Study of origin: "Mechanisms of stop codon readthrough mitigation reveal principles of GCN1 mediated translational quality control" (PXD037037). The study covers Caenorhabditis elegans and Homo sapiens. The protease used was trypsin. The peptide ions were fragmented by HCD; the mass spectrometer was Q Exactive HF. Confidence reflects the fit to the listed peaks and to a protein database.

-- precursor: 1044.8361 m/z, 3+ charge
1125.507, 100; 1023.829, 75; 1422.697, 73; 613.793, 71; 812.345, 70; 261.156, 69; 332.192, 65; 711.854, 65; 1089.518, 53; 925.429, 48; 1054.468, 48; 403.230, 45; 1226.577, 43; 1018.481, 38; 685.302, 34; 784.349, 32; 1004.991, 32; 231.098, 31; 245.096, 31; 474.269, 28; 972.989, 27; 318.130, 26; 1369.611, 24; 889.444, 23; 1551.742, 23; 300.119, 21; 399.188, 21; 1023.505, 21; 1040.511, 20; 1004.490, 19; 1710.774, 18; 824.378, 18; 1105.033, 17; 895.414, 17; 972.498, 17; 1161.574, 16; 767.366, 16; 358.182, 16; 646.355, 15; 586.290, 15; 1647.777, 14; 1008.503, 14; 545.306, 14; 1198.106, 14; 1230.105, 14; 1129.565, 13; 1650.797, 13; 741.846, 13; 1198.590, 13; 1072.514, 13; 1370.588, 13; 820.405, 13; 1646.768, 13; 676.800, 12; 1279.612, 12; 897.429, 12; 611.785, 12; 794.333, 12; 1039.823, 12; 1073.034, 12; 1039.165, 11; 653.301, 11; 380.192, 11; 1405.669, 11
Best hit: TESVEEHIEAPM[Oxidation]IVEPVHAENETAAAAGGK
Certainty: 99%
Calculated mass: 3131.4717 Da
Error: +4.7 ppm
Share of listed intensity explained: 79%
Backbone bonds with an ion: 21 of 29
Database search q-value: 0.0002
Order not fixed by the main ion series: T1-E2, V4-H7, P16-V17, N21-E22, G28-K30
What each peak is: b2 at 231.098, internal PM[Oxidation] at 245.096, y3 at 261.156, b3-H2O at 300.119, b3 at 318.130, y4 at 332.192, internal PM[Oxidation]I at 358.182, internal EHI at 380.192, b4-H2O at 399.188, y5 at 403.230, y6 at 474.269, y7 at 545.306, internal PM[Oxidation]IVE at 586.290, b11^2 at 611.785, y13^2 at 613.793, y8 at 646.355, b12^2 at 685.302, y15^2 at 711.854, b13^2 at 741.846, y16-H2O^2 at 767.366, a7 at 784.349, b7-H2O at 794.333, b7 at 812.345, y10 at 889.444, b16-H2O^2 at 895.414, a8 at 897.429, b8 at 925.429, y20-CH4SO^2 at 972.498, y20^2 at 1004.490, y20^2+i at 1004.991, y11 at 1018.481, prec-CH4SO^3 at 1023.505, prec-NH3^3 at 1039.165, b9 at 1054.468, y12 at 1089.518, b10 at 1125.507, y13 at 1226.577, b12 at 1369.611, y15-NH3 at 1405.669, y15 at 1422.697, y16 at 1551.742, y17 at 1650.797, b15 at 1710.774